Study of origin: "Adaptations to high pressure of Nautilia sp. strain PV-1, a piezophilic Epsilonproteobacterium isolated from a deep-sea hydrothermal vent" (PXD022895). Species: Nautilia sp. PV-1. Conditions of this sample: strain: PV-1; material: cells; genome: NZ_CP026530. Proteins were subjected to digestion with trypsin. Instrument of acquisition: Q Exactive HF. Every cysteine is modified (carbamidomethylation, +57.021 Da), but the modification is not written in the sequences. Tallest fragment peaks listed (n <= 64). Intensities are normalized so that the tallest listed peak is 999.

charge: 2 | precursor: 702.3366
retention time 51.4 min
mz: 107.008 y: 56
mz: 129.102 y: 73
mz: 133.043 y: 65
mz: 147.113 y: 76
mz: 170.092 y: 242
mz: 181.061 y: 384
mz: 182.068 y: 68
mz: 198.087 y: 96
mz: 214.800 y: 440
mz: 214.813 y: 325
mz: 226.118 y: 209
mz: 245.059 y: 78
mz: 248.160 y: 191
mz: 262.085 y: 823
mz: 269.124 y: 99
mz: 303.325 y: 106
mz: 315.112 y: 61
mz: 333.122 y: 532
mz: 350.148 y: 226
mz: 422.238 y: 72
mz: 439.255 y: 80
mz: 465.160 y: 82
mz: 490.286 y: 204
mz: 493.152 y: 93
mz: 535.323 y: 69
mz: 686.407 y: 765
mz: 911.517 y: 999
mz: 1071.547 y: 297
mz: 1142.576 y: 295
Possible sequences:
* NM[Oxidation]ACPQPVLETK	99%
Source protein: UPF0033 domain-containing protein (NAMH_1292, B9L5P7)
Neutral mass: 1402.659 Da
Order not fixed by the main ion series: N1-M2, P5-Q6, P7-V8, L9-E10
What each peak is:
mz: 107.008 y: 56 label: none
mz: 129.102 y: 73 label: y1-H2O
mz: 133.043 y: 65 label: immonium C(cam)
mz: 147.113 y: 76 label: y1
mz: 170.092 y: 242 label: none
mz: 181.061 y: 384 label: none
mz: 182.068 y: 68 label: none
mz: 198.087 y: 96 label: b2-CH4SO
mz: 214.800 y: 440 label: none
mz: 214.813 y: 325 label: none
mz: 226.118 y: 209 label: int PQ
mz: 245.059 y: 78 label: b2-NH3
mz: 248.160 y: 191 label: y2
mz: 262.085 y: 823 label: b2
mz: 269.124 y: 99 label: b3-CH4SO
mz: 303.325 y: 106 label: none
mz: 315.112 y: 61 label: b3-H2O
mz: 333.122 y: 532 label: b3
mz: 350.148 y: 226 label: none
mz: 422.238 y: 72 label: int PQPV
mz: 439.255 y: 80 label: int PVLE
mz: 465.160 y: 82 label: a4
mz: 490.286 y: 204 label: y4
mz: 493.152 y: 93 label: b4
mz: 535.323 y: 69 label: int PQPVL
mz: 686.407 y: 765 label: y6
mz: 911.517 y: 999 label: y8
mz: 1071.547 y: 297 label: y9
mz: 1142.576 y: 295 label: y10